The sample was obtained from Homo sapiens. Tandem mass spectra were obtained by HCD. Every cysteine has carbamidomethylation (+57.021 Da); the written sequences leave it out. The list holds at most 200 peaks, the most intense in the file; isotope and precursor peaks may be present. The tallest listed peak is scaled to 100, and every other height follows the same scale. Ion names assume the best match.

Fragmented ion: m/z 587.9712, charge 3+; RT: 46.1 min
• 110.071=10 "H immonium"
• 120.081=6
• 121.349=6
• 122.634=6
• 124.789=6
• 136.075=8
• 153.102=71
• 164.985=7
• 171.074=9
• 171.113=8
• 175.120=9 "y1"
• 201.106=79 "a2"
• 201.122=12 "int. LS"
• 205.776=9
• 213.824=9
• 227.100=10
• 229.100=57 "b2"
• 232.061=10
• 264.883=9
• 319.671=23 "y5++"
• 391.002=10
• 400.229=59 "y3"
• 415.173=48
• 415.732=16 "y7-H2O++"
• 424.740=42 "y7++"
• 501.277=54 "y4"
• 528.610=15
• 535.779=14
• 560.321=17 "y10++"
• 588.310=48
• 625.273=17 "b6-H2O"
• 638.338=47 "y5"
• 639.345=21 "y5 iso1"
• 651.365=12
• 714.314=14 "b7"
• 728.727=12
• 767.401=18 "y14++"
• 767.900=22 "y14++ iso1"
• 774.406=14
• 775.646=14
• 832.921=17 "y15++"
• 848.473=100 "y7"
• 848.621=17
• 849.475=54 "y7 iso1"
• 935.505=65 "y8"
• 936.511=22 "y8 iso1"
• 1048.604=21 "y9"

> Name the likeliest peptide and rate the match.
#1 PMADLDALSPIHTPQR, 99%

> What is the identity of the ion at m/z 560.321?
Ion y10++ is the peak at m/z 560.321: the last 10 residues (ALSPIHTPQR), charge 2+.

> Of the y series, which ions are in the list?
y1, y3, y4, y5, y7, y8, y9, y10, y14 and y15.